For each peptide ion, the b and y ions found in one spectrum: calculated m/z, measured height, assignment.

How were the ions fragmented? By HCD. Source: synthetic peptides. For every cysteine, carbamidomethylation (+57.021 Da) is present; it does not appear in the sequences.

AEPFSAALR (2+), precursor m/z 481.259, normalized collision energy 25
201.087 (rel. 90) <b2>
381.219 (rel. 999) <y7²⁺>
430.277 (rel. 20) <y4>
517.309 (rel. 140) <y5>
664.378 (rel. 60) <y6>
761.430 (rel. 260) <y7>

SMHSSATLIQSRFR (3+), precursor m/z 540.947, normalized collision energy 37
175.119 (rel. 170) <y1>
322.187 (rel. 50) <y2>
356.139 (rel. 100) <b3>
403.735 (rel. 10) <y6²⁺>
510.801 (rel. 50) <y8²⁺>
546.320 (rel. 90) <y9²⁺>
565.320 (rel. 50) <y4>
589.836 (rel. 300) <y10²⁺>
633.352 (rel. 999) <y11²⁺>
693.379 (rel. 130) <y5>
701.881 (rel. 240) <y12²⁺>
806.463 (rel. 40) <y6>
919.547 (rel. 30) <y7>

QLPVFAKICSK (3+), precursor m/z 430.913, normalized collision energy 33
147.113 (rel. 125) <y1>
234.145 (rel. 229) <y2>
242.150 (rel. 104) <b2>
254.133 (rel. 21) <y4²⁺>
318.181 (rel. 166) <y5²⁺>
353.699 (rel. 166) <y6²⁺>
394.175 (rel. 666) <y3>
427.234 (rel. 874) <y7²⁺>
476.768 (rel. 458) <y8²⁺>
507.260 (rel. 728) <y4>
525.294 (rel. 999) <y9²⁺>
529.297 (rel. 42) <b9²⁺>
581.836 (rel. 21) <y10²⁺>
635.354 (rel. 458) <y5>
706.392 (rel. 562) <y6>
853.460 (rel. 937) <y7>
952.528 (rel. 166) <y8>

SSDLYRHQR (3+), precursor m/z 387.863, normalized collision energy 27
175.071 (rel. 100) <b2>
175.119 (rel. 90) <y1>
290.098 (rel. 30) <b3>
298.672 (rel. 30) <y4²⁺>
303.178 (rel. 20) <y2>
380.204 (rel. 170) <y5²⁺>
436.746 (rel. 470) <y6²⁺>
440.236 (rel. 50) <y3>
494.260 (rel. 999) <y7²⁺>
537.776 (rel. 779) <y8²⁺>